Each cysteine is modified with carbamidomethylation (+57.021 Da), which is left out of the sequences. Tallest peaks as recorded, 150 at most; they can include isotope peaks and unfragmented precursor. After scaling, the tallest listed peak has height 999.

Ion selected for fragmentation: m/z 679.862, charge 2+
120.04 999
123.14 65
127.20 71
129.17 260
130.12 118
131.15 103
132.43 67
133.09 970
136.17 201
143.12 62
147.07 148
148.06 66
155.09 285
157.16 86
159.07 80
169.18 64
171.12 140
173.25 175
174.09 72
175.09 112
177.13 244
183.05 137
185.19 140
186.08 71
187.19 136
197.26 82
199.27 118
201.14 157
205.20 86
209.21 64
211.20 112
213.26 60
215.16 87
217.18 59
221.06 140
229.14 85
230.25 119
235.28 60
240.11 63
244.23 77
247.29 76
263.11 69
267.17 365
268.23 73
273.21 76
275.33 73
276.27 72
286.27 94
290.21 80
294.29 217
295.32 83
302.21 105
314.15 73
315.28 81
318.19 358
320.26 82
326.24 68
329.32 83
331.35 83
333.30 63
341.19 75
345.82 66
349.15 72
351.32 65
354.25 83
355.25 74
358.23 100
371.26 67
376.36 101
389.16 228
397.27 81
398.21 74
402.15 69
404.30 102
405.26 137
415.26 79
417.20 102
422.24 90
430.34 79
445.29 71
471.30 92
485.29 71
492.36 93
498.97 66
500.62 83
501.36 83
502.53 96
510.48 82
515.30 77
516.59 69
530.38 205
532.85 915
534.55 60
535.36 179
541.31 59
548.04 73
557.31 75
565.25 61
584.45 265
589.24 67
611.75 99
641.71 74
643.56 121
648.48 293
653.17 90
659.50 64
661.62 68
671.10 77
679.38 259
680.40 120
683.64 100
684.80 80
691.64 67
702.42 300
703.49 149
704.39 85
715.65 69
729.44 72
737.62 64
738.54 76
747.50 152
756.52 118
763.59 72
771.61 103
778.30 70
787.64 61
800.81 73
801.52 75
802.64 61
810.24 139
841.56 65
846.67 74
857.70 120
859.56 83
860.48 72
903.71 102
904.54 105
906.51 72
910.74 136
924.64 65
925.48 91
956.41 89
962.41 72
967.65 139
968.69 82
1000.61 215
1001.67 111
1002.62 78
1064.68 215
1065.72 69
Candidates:
1. FFPGYVLIQM(ox)K, confident, 99%
Chemical formula: C67H99N13O15S
Monoisotopic mass: 1357.7104 Da
Backbone bonds with an ion: 8 of 10
Precursor neutral mass: 1357.709 Da
Order not shown by the fragments: G4-Y5
Peak labels: 129.17 y1-18, 136.17 imm. Y, 147.07 y1, 267.17 a2, 294.29 y2, 404.30 y3-18, 405.26 y3-17, 422.24 y3, 532.85 y9^2, 535.36 y4, 648.48 y5, 747.50 y6, 967.65 y8, 968.69 y8 isotope, 1064.68 y9

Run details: Source organism: Buchnera aphidicola str. APS (Acyrthosiphon pisum). Sample conditions: strain: APS (symbiont of Acyrthosiphon pisum); material: Buchnera cells isolated from pea aphids; host: Acyrthosiphon pisum line LSR1, 4th instar. Proteins were proteolysed with trypsin. The experiment used Orbitrap Fusion as its mass spectrometer. Fragment tolerance: 0.5 m/z.